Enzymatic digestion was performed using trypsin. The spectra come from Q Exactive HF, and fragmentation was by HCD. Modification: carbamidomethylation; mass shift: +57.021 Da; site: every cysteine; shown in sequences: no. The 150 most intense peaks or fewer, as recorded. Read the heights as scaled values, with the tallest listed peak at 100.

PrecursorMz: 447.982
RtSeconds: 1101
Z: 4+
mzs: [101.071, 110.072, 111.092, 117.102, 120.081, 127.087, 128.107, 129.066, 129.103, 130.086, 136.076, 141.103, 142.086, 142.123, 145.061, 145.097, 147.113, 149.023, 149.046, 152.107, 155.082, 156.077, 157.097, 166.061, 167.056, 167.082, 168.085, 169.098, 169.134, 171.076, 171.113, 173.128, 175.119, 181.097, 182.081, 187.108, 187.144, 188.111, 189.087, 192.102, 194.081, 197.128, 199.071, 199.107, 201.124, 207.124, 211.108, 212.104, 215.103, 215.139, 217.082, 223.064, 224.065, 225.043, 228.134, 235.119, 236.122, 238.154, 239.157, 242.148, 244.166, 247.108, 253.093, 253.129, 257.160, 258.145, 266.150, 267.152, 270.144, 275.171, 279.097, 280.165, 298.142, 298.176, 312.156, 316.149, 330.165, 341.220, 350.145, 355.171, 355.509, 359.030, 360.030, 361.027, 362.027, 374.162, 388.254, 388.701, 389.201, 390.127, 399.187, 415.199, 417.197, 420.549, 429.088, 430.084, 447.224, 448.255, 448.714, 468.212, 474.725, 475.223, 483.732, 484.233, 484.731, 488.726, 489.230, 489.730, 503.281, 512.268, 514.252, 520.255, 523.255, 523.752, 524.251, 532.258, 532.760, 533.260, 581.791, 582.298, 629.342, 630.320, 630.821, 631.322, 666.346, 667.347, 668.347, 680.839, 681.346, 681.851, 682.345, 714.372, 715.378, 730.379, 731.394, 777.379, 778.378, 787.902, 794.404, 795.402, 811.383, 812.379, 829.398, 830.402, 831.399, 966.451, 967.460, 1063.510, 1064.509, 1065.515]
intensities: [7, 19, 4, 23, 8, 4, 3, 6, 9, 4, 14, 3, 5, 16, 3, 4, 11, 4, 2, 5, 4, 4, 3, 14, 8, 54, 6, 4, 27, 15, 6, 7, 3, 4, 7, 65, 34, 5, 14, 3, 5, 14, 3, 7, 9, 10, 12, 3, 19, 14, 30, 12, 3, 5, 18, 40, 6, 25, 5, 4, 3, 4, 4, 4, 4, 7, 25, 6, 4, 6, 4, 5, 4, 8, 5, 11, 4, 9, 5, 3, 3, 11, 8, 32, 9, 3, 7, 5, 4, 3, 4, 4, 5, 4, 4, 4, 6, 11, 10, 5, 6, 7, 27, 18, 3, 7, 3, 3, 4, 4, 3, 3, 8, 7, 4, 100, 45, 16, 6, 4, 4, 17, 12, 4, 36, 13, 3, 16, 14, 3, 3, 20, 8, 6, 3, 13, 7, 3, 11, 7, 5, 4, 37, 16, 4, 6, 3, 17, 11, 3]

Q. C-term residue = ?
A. K, lysine.

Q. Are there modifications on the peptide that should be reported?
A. Yes, deamidation on N10.

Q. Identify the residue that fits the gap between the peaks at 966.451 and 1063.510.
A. Here the gap is 97.059, a match for proline (P) with its residue mass of 97.053.

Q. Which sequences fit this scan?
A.
1) ITDVTPVPHN(deam)GCRPPK, 99%

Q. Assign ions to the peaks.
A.
| m/z | ion |
|---|---|
| 147.113 | y1 |
| 244.166 | y2 |
| 341.220 | y3 |
| 171.113 | y3 2+ |
| 714.372 | y6 |
| 829.398 | y7 |
| 415.199 | y7 2+ |
| 966.451 | y8 |
| 483.732 | y8 2+ |
| 1063.510 | y9 |
| 532.258 | y9 2+ |
| 355.171 | y9 3+ |
| 581.791 | y10 2+ |
| 630.320 | y11 2+ |
| 420.549 | y11 3+ |
| 680.839 | y12 2+ |
| 730.379 | y13 2+ |
| 215.139 | b2 |
| 330.165 | b3 |
| 129.103 | y1-H2O |
| 130.086 | y1-NH3 |
| 475.223 | y8-NH3 2+ |
| 197.128 | b2-H2O |
| 312.156 | b3-H2O |
| 512.268 | b5-H2O |
| 187.144 | a2 |
| 280.165 | VTP-H2O internal |
| 298.142 | TDV-H2O internal |
| 298.176 | VTP internal |
| 316.149 | TDV internal |
| 350.145 | PHN(deam) internal |
| 374.162 | GCR internal |
| 417.197 | TDVT internal |
| 110.072 | imm. H |
| 484.233 | y8 2+ 13C |
| 484.731 | y8 2+ 13C2 |
| 532.760 | y9 2+ 13C |
| 533.260 | y9 2+ 13C2 |
| 582.298 | y10 2+ 13C |
| 630.821 | y11 2+ 13C |
| 631.322 | y11 2+ 13C2 |
| 681.346 | y12 2+ 13C |
| 681.851 | y12 2+ 13C2 |
| 715.378 | y6 13C |
| 830.402 | y7 13C |
| 831.399 | y7 13C2 |
| 967.460 | y8 13C |
| 1064.509 | y9 13C |
| 1065.515 | y9 13C2 |

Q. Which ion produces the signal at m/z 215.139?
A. m/z 215.139 is assigned as b2, that is, the first 2 residues (IT), charge 1+.

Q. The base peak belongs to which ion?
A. At m/z 532.258: y9 2+, corresponding to the last 9 residues (PHNGCRPPK), charge 2+.

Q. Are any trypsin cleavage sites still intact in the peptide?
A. None present.